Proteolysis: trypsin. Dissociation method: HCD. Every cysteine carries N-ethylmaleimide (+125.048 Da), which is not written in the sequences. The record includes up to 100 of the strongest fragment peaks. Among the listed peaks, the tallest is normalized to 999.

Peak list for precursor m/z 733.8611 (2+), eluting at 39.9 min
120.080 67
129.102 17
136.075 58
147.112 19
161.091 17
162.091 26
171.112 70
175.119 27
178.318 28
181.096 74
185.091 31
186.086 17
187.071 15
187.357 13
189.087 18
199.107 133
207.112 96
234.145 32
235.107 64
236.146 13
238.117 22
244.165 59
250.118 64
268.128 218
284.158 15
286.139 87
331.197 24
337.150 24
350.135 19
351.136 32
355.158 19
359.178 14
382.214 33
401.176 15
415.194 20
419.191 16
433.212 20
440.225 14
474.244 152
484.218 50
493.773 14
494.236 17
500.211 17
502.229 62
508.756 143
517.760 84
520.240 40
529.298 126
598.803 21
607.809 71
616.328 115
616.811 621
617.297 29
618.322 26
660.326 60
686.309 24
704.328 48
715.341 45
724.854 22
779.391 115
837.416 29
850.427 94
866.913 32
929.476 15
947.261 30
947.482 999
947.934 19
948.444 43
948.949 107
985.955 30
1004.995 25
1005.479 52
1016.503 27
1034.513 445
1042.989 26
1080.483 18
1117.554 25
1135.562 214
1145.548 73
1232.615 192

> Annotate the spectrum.
147.112 y1, 244.165 y2, 331.197 y3, 529.298 y5, 616.328 y6, 779.391 y7, 850.427 y8, 947.482 y9, 474.244 y9++, 1034.513 y10, 517.760 y10++, 1135.562 y11, 1232.615 y12, 616.811 y12++, 660.326 y13++, 235.107 b2, 520.240 b5, 617.297 b6, 129.102 y1-H2O, 929.476 y9-H2O, 1016.503 y10-H2O, 508.756 y10-H2O++, 1117.554 y11-H2O, 607.809 y12-H2O++, 415.194 b4-H2O, 502.229 b5-H2O, 207.112 a2, 724.854 parent-H2O++, 161.091 int(TS-CO), 171.112 int(PT-CO), 181.096 int(PT-H2O), 185.091 int(SP), 189.087 int(TS), 199.107 int(PT), 268.128 int(SPT-H2O), 286.139 int(SPT), 419.191 int(SPAY), 120.080 immonium F, 136.075 immonium Y

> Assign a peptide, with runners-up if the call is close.
FSPTSPAYSPTSPK
Reliability: 0.99

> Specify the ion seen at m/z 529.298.
m/z 529.298 is y5: the last 5 residues (PTSPK), charge 1+.

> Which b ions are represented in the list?
b2, b5 and b6.

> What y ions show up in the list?
y1, y2, y3, y5, y6, y7, y8, y9, y10, y11, y12 and y13.